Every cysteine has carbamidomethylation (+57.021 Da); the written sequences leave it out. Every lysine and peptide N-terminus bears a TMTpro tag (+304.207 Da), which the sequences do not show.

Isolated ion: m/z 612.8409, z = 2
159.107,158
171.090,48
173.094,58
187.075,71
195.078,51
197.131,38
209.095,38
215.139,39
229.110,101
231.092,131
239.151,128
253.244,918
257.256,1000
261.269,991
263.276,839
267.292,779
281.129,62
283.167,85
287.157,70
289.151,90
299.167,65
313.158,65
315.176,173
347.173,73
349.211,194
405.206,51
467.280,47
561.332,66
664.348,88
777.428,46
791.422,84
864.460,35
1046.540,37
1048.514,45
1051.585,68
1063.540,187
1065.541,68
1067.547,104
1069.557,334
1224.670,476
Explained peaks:
m/z 561.332: y5
m/z 791.422: y7
m/z 664.348: b3
m/z 777.428: b4
m/z 864.460: b5
m/z 1224.670: p
Likeliest peptide: ETELSSVR, 0.90
Monoisotopic mass: 1223.6682 Da | Explained intensity: 10% | Bonds covered: 4 of 7

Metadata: This sample is of Cricetulus griseus origin. Experimental condition: run type: fraction series; strain: CHO-K1 GS; material: cells; extract: tryptic peptides, high pH reversed-phase fraction; fraction: fraction 1. Proteins were proteolysed with trypsin. The experiment used timsTOF Pro as its mass spectrometer.